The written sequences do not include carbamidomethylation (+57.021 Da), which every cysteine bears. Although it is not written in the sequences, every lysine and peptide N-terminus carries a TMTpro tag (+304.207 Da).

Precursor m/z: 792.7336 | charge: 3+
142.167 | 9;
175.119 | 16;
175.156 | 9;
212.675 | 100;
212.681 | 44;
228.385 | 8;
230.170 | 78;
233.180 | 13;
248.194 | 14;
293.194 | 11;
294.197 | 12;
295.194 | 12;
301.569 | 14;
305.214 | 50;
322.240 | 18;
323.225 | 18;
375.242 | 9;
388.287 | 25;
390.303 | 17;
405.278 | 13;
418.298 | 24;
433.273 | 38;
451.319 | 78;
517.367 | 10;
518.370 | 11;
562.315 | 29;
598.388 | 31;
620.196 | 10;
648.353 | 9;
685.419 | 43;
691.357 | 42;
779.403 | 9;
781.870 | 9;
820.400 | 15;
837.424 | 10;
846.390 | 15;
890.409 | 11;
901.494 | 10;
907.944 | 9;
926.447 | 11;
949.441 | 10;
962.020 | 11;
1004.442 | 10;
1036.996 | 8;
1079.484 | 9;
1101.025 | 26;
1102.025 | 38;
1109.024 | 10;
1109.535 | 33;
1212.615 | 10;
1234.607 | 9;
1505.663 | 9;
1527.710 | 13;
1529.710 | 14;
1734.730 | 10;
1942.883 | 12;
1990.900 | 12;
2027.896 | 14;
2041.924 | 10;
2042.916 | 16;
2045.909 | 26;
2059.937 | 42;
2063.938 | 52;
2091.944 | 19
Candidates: {"QEEERQEGGQSESFK": "very strong, 99%"}
Modifications: only the fixed ones
Theoretical neutral mass: 2375.1850 Da
Precursor mass error: -2.5 ppm
Explained intensity: 29%
Protein: Probable ATP-dependent RNA helicase DDX46 (Ddx46, Q62780)
Protein's organism: Rattus norvegicus
Precursor neutral mass: 2375.179 Da
Peak annotations:
  305.214 cleaved tag
  405.278 a1
  433.273 b1
  451.319 y1
  562.315 b2
  598.388 y2
  685.419 y3
  691.357 b3
  781.870 b11²⁺
  820.400 b4
  846.390 b12²⁺
  901.494 y5
  907.944 y13²⁺

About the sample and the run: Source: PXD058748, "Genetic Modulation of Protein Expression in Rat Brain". The sample originates from Rattus norvegicus. The sample: material: whole brain. Proteins were proteolysed with trypsin. Acquisition details: instrument Orbitrap Fusion, fragmentation HCD.